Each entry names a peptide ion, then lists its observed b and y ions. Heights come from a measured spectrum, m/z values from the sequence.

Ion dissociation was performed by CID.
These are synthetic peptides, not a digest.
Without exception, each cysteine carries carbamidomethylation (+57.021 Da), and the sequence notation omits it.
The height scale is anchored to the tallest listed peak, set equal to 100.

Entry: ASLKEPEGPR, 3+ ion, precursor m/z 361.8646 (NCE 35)
[136.589 1] y2++
[159.076 71] b2
[165.100 3] y3++
[175.119 1] y1
[229.622 1] y4++
[265.153 3] b5++
[272.160 10] b3
[272.172 10] y2
[278.148 34] y5++
[313.679 6] b6++
[329.193 68] y3
[342.669 4] y6++
[378.200 1] b7++
[400.255 2] b4
[406.711 100] b8++
[406.717 100] y7++
[455.237 25] b9++
[458.236 7] y4
[506.775 90] y9++
[529.298 14] b5
[555.289 10] y5
[626.351 1] b6
[684.331 9] y6
[755.393 1] b7
[812.415 1] b8
[812.426 1] y7

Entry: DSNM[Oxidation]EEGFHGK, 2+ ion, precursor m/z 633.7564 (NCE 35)
[203.066 1] b2
[204.134 13] y2
[273.145 1] y5++
[317.109 4] b3
[341.193 24] y3
[464.145 14] b4
[475.705 9] y8++
[488.262 8] y4
[532.727 58] y9++
[545.283 45] y5
[560.704 1] b10++
[576.243 100] y10++
[593.187 57] b5
[674.326 34] y6
[722.230 8] b6
[779.251 2] b7
[803.368 37] y7
[926.320 8] b8
[950.404 16] y8
[1063.379 39] b9
[1064.447 22] y9
[1120.400 6] b10

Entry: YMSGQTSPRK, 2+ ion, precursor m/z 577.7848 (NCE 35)
[295.111 18] b2
[303.214 2] y2
[358.706 5] y6++
[382.143 10] b3
[387.217 14] y7++
[400.267 21] y3
[430.733 70] y8++
[439.165 3] b4
[487.299 34] y4
[496.253 34] y9++
[504.732 8] b9++
[567.223 12] b5
[588.346 46] y5
[668.271 9] b6
[716.405 17] y6
[755.303 4] b7
[773.426 33] y7
[852.356 2] b8
[860.458 100] y8
[991.499 4] y9
[1008.457 10] b9

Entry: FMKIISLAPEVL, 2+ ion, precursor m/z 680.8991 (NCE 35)
[231.170 3] y2
[279.116 2] b2
[360.213 1] y3
[407.211 4] b3
[417.251 1] b7++
[457.266 67] y4
[501.296 3] b9++
[520.295 6] b4
[528.303 69] y5
[541.845 4] y10++
[565.818 14] b10++
[607.365 9] y11++
[615.352 54] b11++
[633.379 43] b5
[641.387 10] y6
[720.411 7] b6
[728.419 25] y7
[833.495 68] b7
[841.503 6] y8
[904.532 100] b8
[954.587 10] y9
[1001.585 3] b9
[1082.682 6] y10
[1130.628 10] b10
[1213.722 1] y11
[1229.696 2] b11

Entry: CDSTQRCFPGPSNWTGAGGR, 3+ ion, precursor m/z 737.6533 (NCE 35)
[209.114 1] y5++
[232.140 1] y2
[276.065 5] b2
[289.162 3] y3
[360.199 2] y4
[363.097 4] b3
[374.656 2] b6++
[417.220 10] y5
[453.215 2] y9++
[464.145 2] b4
[501.741 28] y10++
[518.268 22] y6
[528.205 13] b8++
[530.252 4] y11++
[576.732 9] b9++
[578.778 100] y12++
[592.203 41] b5
[605.242 16] b10++
[652.313 10] y13++
[697.285 9] b12++
[704.347 21] y7
[732.328 1] y14++
[748.304 5] b6
[754.306 7] b13++
[810.378 12] y15++
[818.390 11] y8
[847.346 20] b14++
[874.408 8] y16++
[897.870 3] b15++
[905.422 8] y9
[908.335 7] b7
[924.932 5] y17++
[926.380 7] b16++
[961.899 3] b17++
[968.448 16] y18++
[990.410 2] b18++
[1002.475 11] y10
[1018.921 3] b19++
[1025.961 2] y19++
[1055.403 48] b8
[1059.497 9] y11
[1152.456 1] b9
[1156.549 25] y12
[1209.478 8] b10
[1303.618 1] y13
[1306.530 1] b11
[1393.562 1] b12
[1507.605 1] b13

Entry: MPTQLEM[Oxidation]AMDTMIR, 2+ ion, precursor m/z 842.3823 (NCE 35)
[288.203 6] y2
[330.148 11] b3
[419.202 8] y7++
[419.243 8] y3
[458.207 38] b4
[520.291 50] y4
[557.240 14] y9++
[571.291 37] b5
[635.318 28] y5
[700.333 38] b6
[728.336 87] y12++
[766.359 9] y6
[776.862 78] y13++
[847.369 6] b7
[918.406 13] b8
[984.431 75] y8
[1049.446 28] b9
[1113.474 100] y9
[1164.473 31] b10
[1226.558 56] y10
[1265.521 3] b11
[1354.616 24] y11
[1396.562 12] b12
[1455.664 19] y12
[1509.646 21] b13
[1552.717 1] y13

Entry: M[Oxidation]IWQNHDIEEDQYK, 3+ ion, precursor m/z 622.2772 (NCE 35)
[261.127 5] b2
[277.134 1] y4++
[310.176 2] y2
[341.656 1] y5++
[413.687 1] b6++
[438.235 3] y3
[447.206 5] b3
[462.719 2] y7++
[471.200 6] b7++
[520.233 1] y8++
[527.742 3] b8++
[553.262 3] y4
[575.265 1] b4
[588.762 2] y9++
[592.264 4] b9++
[645.784 7] y10++
[656.785 2] b10++
[682.304 8] y5
[689.308 1] b5
[709.813 9] y11++
[714.298 1] b11++
[778.328 1] b12++
[802.852 100] y12++
[811.347 11] y6
[859.394 7] y13++
[859.859 7] b13++
[924.431 4] y7
[941.393 1] b7
[1039.458 2] y8
[1054.477 1] b8
[1176.517 1] y9
[1183.520 1] b9
[1290.560 1] y10
[1312.563 1] b10
[1427.590 1] b11

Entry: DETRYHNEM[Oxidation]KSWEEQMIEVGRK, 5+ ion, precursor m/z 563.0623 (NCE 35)
[230.156 14] y4++
[245.077 7] b2
[268.121 2] b6+++
[278.162 2] y7+++
[294.677 5] y5++
[303.214 1] y2
[306.135 2] b7+++
[333.148 2] b5++
[346.124 4] b3
[349.149 2] b8+++
[351.219 9] y6++
[360.235 29] y3
[363.862 9] y9+++
[398.161 3] b9+++
[401.678 9] b6++
[416.739 6] y7++
[440.859 6] b10+++
[458.699 11] b7++
[459.304 47] y4
[468.903 12] y11+++
[480.768 18] y8++
[502.226 17] b4
[523.220 20] b8++
[531.897 19] b12+++
[540.612 19] y13+++
[545.290 51] y9++
[574.911 10] b13+++
[588.346 100] y5
[589.624 39] y14+++
[596.738 24] b9++
[609.811 20] y10++
[632.638 18] y15+++
[660.611 37] b15+++
[660.786 37] b10++
[665.289 21] b5
[701.430 31] y6
[702.851 51] y11++
[704.291 76] b16+++
[704.302 76] b11++
[716.338 16] y17+++
[746.367 13] y12++
[797.341 6] b12++
[802.348 8] b6
[810.414 2] y13++
[822.727 1] y19+++
[832.471 6] y7
[856.409 3] y20+++
[861.862 6] b13++
[883.932 3] y14++
[889.064 2] b21+++
[899.423 2] y21+++
[926.384 4] b14++
[948.453 1] y15++
[960.530 2] y8
[990.413 21] b15++
[1005.475 1] y16++
[1045.433 1] b8
[1055.933 14] b16++
[1089.572 1] y9
[1155.536 1] y18++
[1192.469 1] b9
[1233.586 1] y19++

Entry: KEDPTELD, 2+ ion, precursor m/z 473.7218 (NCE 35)
[134.045 2] y1
[247.129 38] y2
[258.145 1] b2
[286.140 1] b5++
[350.661 2] b6++
[373.172 15] b3
[376.171 4] y3
[407.203 42] b7++
[477.219 1] y4
[571.272 8] b5
[574.272 14] y5
[689.299 6] y6
[700.315 100] b6
[813.399 65] b7
[818.341 1] y7

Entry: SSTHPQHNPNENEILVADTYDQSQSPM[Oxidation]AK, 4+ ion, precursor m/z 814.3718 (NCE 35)
[259.121 2] b7+++
[275.139 1] y5++
[276.119 1] b3
[297.135 2] b8+++
[319.648 1] b6++
[329.486 1] b9+++
[339.168 3] y6++
[365.185 5] y3
[367.500 1] b10+++
[388.178 3] b7++
[410.515 2] b11+++
[413.178 4] b4
[445.199 9] b8++
[462.238 52] y4
[491.543 2] b13+++
[493.726 1] b9++
[504.227 4] y9++
[510.231 4] b5
[549.270 66] y5
[566.933 7] b15+++
[585.758 10] y10++
[599.955 15] b16+++
[615.268 9] b11++
[623.634 9] b17+++
[638.289 5] b6
[672.290 8] b12++
[677.329 28] y6
[695.659 41] b19+++
[729.314 16] y13++
[736.811 11] b13++
[764.361 35] y7
[775.348 10] b7
[778.849 35] y14++
[788.356 17] b21+++
[793.353 37] b14++
[831.042 4] b22+++
[835.391 5] y15++
[849.895 53] b15++
[873.066 4] y23+++
[889.391 6] b8
[891.933 14] y16++
[892.419 20] y8
[899.429 100] b16++
[902.739 71] b24+++
[915.752 9] y24+++
[934.948 50] b17++
[948.103 4] y25+++
[956.454 3] y17++
[964.101 5] b26+++
[986.444 8] b9
[992.461 38] b18++
[993.789 15] y26+++
[1007.446 43] y9
[1013.112 17] b27+++
[1013.475 17] y18++
[1027.472 9] y27+++
[1042.985 32] b19++
[1056.483 7] y28+++
[1100.487 5] b10
[1124.517 21] b20++
[1170.510 9] y10
[1182.030 21] b21++
[1183.544 11] y21++
[1229.529 3] b11
[1240.566 3] y22++
[1246.060 7] b22++
[1271.557 3] y11
[1289.576 4] b23++
[1309.095 1] y23++
[1343.572 1] b12
[1353.605 2] b24++
[1386.584 3] y12
[1397.121 2] b25++
[1421.651 1] y25++
[1445.647 1] b26++
[1457.621 2] y13
[1472.615 1] b13
[1490.181 1] y26++
[1556.690 1] y14
[1585.699 1] b14

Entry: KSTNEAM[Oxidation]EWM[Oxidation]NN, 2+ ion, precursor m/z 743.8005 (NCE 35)
[216.134 1] b2
[247.104 14] y2
[316.156 1] b6++
[317.182 1] b3
[394.139 29] y3
[431.225 4] b4
[454.195 1] b8++
[547.235 2] b9++
[560.267 23] b5
[580.218 32] y4
[620.752 19] b10++
[631.305 30] b6
[677.774 100] b11++
[709.261 28] y5
[778.340 44] b7
[856.296 25] y6
[907.383 64] b8
[927.333 29] y7
[1056.376 10] y8
[1093.462 74] b9
[1170.419 8] y9
[1240.497 54] b10
[1271.467 2] y10
[1354.540 2] b11
[1358.499 2] y11